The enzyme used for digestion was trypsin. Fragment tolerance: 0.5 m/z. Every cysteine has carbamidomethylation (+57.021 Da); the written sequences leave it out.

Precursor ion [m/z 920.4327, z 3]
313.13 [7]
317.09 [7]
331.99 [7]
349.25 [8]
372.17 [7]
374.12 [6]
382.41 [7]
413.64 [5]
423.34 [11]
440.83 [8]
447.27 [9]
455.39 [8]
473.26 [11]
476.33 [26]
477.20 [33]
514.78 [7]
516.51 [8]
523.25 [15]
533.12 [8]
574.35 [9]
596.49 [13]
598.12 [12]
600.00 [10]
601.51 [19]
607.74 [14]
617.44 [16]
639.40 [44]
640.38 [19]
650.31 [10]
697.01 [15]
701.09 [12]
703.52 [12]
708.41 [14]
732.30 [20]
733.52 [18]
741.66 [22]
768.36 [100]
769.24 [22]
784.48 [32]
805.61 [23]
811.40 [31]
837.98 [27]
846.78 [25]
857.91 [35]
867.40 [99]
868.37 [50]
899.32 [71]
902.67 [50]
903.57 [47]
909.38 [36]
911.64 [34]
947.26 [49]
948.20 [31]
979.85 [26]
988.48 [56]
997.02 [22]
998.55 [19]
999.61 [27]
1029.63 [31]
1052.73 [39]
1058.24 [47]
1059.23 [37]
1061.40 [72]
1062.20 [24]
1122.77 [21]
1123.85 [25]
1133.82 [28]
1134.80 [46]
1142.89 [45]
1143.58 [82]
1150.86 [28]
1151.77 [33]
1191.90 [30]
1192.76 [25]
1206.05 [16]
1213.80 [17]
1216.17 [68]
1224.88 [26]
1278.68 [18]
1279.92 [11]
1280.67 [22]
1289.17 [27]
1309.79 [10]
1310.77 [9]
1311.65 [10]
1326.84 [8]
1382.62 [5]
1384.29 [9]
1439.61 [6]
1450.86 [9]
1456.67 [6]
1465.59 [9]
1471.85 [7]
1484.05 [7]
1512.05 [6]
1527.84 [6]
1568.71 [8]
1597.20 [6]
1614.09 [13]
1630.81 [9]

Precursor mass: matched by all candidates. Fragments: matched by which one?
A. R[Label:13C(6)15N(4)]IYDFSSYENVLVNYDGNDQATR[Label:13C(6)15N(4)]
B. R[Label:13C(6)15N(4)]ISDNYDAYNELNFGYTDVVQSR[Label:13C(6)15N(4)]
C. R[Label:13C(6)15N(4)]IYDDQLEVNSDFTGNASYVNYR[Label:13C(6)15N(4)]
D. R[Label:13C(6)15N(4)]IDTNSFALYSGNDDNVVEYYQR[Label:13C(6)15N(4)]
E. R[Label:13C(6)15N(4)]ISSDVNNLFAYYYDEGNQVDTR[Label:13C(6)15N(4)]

R[Label:13C(6)15N(4)]IDTNSFALYSGNDDNVVEYYQR[Label:13C(6)15N(4)], option D.

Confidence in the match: almost certain, 99%
Explained peaks: 313.13 y2 | 349.25 b6^2 | 476.33 y3 | 514.78 b9^2 | 596.49 b10^2 | 639.40 y4 | 640.38 y4 isotope | 741.66 y12^2 | 768.36 y5 | 769.24 y5 isotope | 867.40 y6 | 868.37 y6 isotope | 947.26 b17^2 | 1061.40 b19^2 | 1142.89 b20^2 | 1278.68 b11 | 1568.71 y13